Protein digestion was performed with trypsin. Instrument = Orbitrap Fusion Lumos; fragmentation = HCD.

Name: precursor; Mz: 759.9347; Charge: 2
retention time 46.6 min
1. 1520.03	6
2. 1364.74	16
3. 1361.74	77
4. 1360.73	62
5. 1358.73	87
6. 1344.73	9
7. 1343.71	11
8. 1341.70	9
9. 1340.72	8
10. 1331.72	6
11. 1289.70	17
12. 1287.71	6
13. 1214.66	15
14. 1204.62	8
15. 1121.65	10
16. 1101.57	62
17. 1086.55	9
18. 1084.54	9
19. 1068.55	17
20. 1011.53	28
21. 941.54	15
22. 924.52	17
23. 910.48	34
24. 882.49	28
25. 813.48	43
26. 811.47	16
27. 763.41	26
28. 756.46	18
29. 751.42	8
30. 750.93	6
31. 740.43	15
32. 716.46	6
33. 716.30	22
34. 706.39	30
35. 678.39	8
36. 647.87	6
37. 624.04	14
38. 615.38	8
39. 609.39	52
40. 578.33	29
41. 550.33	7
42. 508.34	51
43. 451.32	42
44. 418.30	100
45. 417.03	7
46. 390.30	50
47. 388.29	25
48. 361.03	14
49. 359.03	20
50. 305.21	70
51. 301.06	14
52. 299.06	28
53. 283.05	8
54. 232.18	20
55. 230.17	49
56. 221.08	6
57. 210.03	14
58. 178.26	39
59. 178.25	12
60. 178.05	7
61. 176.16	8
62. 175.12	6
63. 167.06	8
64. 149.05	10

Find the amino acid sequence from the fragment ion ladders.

Charge 2+ and m/z 759.9347 put the neutral mass of the precursor at 1517.855 Da.

Reading the y ions from the C-terminus, with water plus a proton (19.018) as the start:
y1 451.32: +432.30 = K(+304.21)
y2 508.34: +57.02 = G
y3 609.39: +101.05 = T
y4 756.46: +147.07 = F
y5 813.48: +57.02 = G
y6 941.54: +128.06 = Q
y7 1101.57: +160.03 = C(+57.02)
From the last y ion up to MH+: 417.29 = L/I with the terminal +304.21

b ions read from the N-terminal end; the starting point is a proton (1.007):
b1 418.30: +417.29 = L/I with the terminal +304.21
b2 578.33: +160.03 = C(+57.02)
b3 706.39: +128.06 = Q
b4 763.41: +57.02 = G
b5 910.48: +147.07 = F
b6 1011.53: +101.05 = T
b7 1068.55: +57.02 = G
Last b ion to MH+ minus water: 432.30 = K(+304.21)

Matched to [+304.2071]-IC[+57.0215]QGFTGK[+304.2071], 1517.852 Da calc. The mass differences alone cannot distinguish L from I.

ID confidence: 99%
Fragment annotation: 451.32 y1, 508.34 y2, 609.39 y3, 756.46 y4, 813.48 y5, 941.54 y6, 1101.57 y7, 418.30 b1, 578.33 b2, 706.39 b3, 763.41 b4, 910.48 b5, 1011.53 b6, 1068.55 b7, 924.52 y6-NH3, 1084.54 y7-NH3, 390.30 a1, 550.33 a2, 678.39 a3, 882.49 a5, 750.93 prec-H2O++, 751.42 prec-NH3++, 305.21 intact tag